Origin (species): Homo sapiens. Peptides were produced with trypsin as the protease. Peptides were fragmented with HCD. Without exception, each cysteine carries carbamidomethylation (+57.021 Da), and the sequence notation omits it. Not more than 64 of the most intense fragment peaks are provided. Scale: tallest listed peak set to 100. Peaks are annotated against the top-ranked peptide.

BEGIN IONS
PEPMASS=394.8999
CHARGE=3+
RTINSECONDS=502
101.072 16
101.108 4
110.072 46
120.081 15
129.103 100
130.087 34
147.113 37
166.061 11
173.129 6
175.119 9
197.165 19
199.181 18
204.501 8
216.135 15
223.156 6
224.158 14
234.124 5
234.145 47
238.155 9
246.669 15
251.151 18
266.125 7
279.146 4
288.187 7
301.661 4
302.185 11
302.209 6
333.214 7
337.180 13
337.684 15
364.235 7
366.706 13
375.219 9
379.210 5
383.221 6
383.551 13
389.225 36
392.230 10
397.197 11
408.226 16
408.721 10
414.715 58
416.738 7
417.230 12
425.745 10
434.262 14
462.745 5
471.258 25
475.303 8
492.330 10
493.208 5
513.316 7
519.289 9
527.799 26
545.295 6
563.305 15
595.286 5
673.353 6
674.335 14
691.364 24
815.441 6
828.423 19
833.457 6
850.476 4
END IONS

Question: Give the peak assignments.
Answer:
m/z 101.072: Imm-Q
m/z 101.108: a1
m/z 110.072: Imm-H
m/z 129.103: y1-H2O
m/z 130.087: y1-NH3
m/z 147.113: y1
m/z 216.135: y2-H2O
m/z 223.156: internal IH-CO
m/z 234.145: y2
m/z 238.155: b4-NH3++
m/z 246.669: b4++
m/z 251.151: internal IH
m/z 266.125: internal HQ
m/z 302.185: b5-NH3++
m/z 333.214: y3
m/z 337.180: y6-H2O++
m/z 364.235: internal IIH
m/z 366.706: b6-NH3++
m/z 375.219: b6++
m/z 379.210: internal IHQ
m/z 389.225: precursor-NH3+++
m/z 414.715: y7++
m/z 416.738: b7-H2O++
m/z 425.745: b7++
m/z 434.262: y4
m/z 462.745: y8-NH3++
m/z 471.258: y8++
m/z 475.303: b4-NH3
m/z 492.330: b4
m/z 519.289: y9-NH3++
m/z 527.799: y9++
m/z 545.295: y5-H2O
m/z 563.305: y5
m/z 673.353: y6-H2O
m/z 674.335: y6-NH3
m/z 691.364: y6
m/z 828.423: y7
m/z 833.457: b7-NH3
m/z 850.476: b7

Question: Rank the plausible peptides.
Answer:
* KIIHQETVSK, probability 99%

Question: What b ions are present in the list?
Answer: b4, b6 and b7.

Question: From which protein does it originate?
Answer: Protein-L-isoaspartate O-methyltransferase domain-containing protein 2 (PCMTD2, Q9NV79), residues 257 to 266.